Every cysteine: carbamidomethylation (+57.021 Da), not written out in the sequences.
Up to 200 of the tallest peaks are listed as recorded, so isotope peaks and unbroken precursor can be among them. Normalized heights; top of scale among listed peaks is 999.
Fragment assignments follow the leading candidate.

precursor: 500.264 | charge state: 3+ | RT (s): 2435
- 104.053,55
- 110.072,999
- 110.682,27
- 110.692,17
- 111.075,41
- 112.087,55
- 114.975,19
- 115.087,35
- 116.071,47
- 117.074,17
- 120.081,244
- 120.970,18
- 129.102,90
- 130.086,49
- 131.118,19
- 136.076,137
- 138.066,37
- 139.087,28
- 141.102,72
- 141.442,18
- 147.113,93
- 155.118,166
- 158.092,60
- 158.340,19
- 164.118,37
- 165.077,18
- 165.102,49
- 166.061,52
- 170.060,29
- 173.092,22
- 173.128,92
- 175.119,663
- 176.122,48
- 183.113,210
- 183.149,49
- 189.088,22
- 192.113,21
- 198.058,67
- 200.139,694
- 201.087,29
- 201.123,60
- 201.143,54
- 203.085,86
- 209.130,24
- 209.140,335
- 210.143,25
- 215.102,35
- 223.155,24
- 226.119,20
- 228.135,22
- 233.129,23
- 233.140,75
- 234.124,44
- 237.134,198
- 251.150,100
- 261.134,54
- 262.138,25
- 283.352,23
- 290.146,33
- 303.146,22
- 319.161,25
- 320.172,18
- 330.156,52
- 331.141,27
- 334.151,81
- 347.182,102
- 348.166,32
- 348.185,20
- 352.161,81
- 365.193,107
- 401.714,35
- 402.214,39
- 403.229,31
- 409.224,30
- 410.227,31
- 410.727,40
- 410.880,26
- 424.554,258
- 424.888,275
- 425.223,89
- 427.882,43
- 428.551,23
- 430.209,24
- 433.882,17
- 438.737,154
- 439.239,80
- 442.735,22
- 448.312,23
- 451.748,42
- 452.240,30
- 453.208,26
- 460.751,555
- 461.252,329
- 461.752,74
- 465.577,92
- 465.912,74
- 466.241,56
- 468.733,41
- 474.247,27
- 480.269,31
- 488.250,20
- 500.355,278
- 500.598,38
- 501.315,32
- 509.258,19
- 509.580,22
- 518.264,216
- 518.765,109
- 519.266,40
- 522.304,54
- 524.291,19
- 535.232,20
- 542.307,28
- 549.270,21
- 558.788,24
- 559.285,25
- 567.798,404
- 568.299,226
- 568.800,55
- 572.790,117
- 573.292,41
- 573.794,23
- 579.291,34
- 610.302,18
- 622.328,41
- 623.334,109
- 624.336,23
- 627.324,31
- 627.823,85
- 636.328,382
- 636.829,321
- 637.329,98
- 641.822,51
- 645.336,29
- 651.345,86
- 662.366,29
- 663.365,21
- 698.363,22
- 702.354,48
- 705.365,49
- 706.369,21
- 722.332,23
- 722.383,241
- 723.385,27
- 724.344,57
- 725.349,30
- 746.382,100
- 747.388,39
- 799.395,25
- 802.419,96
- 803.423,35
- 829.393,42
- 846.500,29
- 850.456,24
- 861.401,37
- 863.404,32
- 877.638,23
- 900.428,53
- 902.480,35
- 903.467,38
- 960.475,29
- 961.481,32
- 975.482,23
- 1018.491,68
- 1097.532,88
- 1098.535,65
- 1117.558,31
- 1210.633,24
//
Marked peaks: y1 = 175.12 | y2 = 290.15 | y3 = 403.23 | y6 2+ = 410.23 | y7 2+ = 460.75 | y8 2+ = 518.26 | y9 2+ = 567.80 | y10 2+ = 636.33 | y10 3+ = 424.55 | b2 = 228.14 | b3 = 365.19 | b5 = 579.29 | y1-NH3 = 158.09 | y4-NH3 = 542.31 | y5-NH3 = 705.37 | y6-NH3 = 802.42 | y6-NH3 2+ = 401.71 | y7-H2O = 902.48 | y7-NH3 = 903.47 | y7-H2O 2+ = 451.75 | y7-NH3 2+ = 452.24 | y8-NH3 = 1018.49 | y8-H2O 2+ = 509.26 | y9-NH3 = 1117.56 | y9-H2O 2+ = 558.79 | y9-NH3 2+ = 559.29 | y10-H2O 2+ = 627.32 | b3-H2O = 347.18 | b3-NH3 = 348.17 | a2 = 200.14 | internal HV-CO = 209.14 | internal VD = 215.10 | internal IH-CO = 223.16 | internal HV = 237.13 | internal IH = 251.15 | internal YR = 320.17 | internal HVD = 352.16 | internal HVDT = 453.21 | internal PYRID = 645.34 | Imm-H = 110.07 | Imm-R-NH3 = 112.09 | Imm-Y = 136.08 | Imm-H 13C = 111.08 | y1 13C = 176.12 | a2 13C = 201.14 | internal HV-CO 13C = 210.14 | b3-H2O 13C = 348.19 | y10 3+ 13C = 424.89 | y10 3+ 13C2 = 425.22 | y7 2+ 13C = 461.25 | y7 2+ 13C2 = 461.75 | y8 2+ 13C = 518.77 | y8 2+ 13C2 = 519.27 | y9 2+ 13C = 568.30 | y9 2+ 13C2 = 568.80 | y10 2+ 13C = 636.83 | y10 2+ 13C2 = 637.33 | y5-NH3 13C = 706.37 | y6-NH3 13C = 803.42
Leading candidate: NIHVDTPYRIDR
P(correct): 99%
Competing matches: nothing close
Formula: C65H103N21O20; Monoisotopic mass: 1497.7688 Da; Share of listed intensity explained: 59%; Bonds covered: 8 of 11; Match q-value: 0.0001; Protein match: Dolichyl-diphosphooligosaccharide--protein glycosyltransferase subunit 1 (rpn1, A0A8C4HS16); Residues: 377-388; Species: Dicentrarchus labrax; Order not shown by the fragments: N1-I2, P7-R9

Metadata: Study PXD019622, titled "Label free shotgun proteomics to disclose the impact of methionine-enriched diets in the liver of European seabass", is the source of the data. Source organism: Dicentrarchus labrax. Experimental condition: material: liver; time: 85 days of feeding. Protein digestion was performed with trypsin. The measurements were made on Q Exactive.